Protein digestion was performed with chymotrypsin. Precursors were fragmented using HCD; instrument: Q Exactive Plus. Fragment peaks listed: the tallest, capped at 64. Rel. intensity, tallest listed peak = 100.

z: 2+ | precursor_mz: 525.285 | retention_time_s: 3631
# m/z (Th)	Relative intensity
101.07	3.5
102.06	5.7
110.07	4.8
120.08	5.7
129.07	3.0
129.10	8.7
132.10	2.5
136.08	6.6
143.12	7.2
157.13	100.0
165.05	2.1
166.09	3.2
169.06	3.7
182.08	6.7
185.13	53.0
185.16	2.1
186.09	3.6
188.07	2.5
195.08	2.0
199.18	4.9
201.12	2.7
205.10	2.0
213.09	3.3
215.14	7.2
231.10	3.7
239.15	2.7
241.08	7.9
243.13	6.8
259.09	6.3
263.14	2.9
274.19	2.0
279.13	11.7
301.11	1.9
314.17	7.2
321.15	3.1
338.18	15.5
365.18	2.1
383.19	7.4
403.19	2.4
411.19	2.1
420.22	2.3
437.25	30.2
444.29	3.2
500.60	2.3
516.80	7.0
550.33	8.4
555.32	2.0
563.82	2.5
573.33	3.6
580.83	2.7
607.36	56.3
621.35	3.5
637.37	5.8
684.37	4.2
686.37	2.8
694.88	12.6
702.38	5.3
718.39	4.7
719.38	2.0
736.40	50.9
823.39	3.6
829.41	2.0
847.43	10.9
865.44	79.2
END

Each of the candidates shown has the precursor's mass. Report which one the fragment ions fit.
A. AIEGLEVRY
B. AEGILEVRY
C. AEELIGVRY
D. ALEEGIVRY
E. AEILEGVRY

Answer: D (ALEEGIVRY).

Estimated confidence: 0.99
Fragment assignments:
182.08	y1
338.18	y2
437.25	y3
550.33	y4
607.36	y5
736.40	y6
865.44	y7
185.13	b2
314.17	b3
321.15	y2-NH3
420.22	y3-NH3
718.39	y6-H2O
847.43	y7-H2O
157.13	a2
215.14	internal LE-CO
231.10	internal EE-CO
241.08	internal EE-H2O
243.13	internal LE
259.09	internal EE
102.06	Imm-E
136.08	Imm-Y